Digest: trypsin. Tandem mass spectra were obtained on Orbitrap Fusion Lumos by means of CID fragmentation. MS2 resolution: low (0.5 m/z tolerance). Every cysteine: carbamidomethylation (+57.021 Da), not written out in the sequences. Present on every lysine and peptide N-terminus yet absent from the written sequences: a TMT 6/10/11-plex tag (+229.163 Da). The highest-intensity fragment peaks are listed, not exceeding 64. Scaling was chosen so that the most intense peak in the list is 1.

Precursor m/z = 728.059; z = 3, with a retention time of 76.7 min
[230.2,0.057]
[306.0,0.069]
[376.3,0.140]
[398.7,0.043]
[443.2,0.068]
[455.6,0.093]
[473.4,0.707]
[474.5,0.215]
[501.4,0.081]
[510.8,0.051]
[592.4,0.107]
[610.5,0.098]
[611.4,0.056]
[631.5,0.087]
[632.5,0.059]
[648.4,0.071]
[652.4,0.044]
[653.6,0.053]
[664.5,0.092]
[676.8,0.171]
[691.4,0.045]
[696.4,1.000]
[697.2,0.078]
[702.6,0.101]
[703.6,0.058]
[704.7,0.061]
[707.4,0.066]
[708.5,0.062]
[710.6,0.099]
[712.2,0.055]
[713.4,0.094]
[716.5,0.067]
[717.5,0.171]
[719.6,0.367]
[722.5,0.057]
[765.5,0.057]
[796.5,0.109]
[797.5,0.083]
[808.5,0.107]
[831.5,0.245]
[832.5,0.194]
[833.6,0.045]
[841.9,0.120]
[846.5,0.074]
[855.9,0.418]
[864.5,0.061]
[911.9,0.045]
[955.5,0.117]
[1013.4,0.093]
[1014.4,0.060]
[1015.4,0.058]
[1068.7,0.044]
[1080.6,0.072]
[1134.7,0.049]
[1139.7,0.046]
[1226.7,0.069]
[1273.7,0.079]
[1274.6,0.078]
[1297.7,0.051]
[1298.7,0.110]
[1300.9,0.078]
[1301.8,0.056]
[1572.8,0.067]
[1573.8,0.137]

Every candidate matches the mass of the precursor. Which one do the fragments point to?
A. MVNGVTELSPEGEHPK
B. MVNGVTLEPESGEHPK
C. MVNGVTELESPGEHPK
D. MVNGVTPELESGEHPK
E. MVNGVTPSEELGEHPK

Chosen: E (MVNGVTPSEELGEHPK). b and y ions matched: 12 for A, 11 for B, 12 for C, 11 for D and 14 for E.

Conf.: firm, 99%
What each peak is:
mz,ion
376.3,y1
473.4,y2
610.5,y3
306.0,y3 2+
796.5,y5
398.7,y5 2+
455.6,y6 2+
676.8,y10 2+
631.5,b4
831.5,b6
1273.7,b10
1572.8,b13
592.4,y3-H2O
846.5,b14-H2O 2+
713.4,b5-NH3 or b12-H2O 2+
474.5,y2 isotope
1274.6,b10 isotope